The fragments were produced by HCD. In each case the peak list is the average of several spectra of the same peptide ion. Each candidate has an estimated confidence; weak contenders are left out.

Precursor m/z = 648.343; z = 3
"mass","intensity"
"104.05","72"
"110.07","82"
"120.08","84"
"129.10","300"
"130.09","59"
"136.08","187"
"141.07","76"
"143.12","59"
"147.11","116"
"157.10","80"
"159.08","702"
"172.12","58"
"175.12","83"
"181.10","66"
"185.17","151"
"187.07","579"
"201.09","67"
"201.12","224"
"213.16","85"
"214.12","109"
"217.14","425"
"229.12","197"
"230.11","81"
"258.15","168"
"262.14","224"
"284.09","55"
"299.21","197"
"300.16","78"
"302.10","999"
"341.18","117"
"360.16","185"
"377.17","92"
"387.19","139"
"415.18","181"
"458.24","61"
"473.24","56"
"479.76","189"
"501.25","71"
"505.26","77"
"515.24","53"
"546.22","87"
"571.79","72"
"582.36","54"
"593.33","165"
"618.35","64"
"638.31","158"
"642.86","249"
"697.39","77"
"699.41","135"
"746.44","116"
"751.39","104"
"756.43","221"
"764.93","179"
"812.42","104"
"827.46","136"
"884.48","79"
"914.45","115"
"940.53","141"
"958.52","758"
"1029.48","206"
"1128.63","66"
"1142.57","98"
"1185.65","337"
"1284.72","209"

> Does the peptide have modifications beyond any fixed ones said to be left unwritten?
No modification to report.

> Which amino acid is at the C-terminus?
Residue: lysine (K).

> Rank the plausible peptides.
DADIMIVGGIPDKLKDDK (0.99)

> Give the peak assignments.
147.11 y1 | 262.14 y2 | 377.17 y3 | 505.26 y4 | 618.35 y5 | 746.44 y6 | 958.52 y8 | 479.76 y8(2+) | 1128.63 y10 | 1185.65 y11 | 593.33 y11(2+) | 1284.72 y12 | 642.86 y12(2+) | 699.41 y13(2+) | 764.93 y14(2+) | 187.07 b2 | 302.10 b3 | 415.18 b4 | 546.22 b5 | 129.10 y1-18 | 130.09 y1-17 | 284.09 b3-18 | 159.08 a2 | 387.19 a4 | 157.10 internal VG | 185.17 internal IV-28 | 201.12 internal DI-28 | 213.16 internal IV | 214.12 internal VGG | 229.12 internal DI | 300.16 internal ADI | 341.18 internal PDK | 360.16 internal DIM | 473.24 internal DIMI | 582.36 internal PDKLK | 697.39 internal PDKLKD | 104.05 Imm-M

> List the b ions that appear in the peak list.
b2, b3, b4 and b5.

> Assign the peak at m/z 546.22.
m/z 546.22 is due to b5, that is, the first 5 residues (DADIM), charge 1+.

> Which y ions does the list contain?
y1, y2, y3, y4, y5, y6, y8, y10, y11, y12, y13 and y14.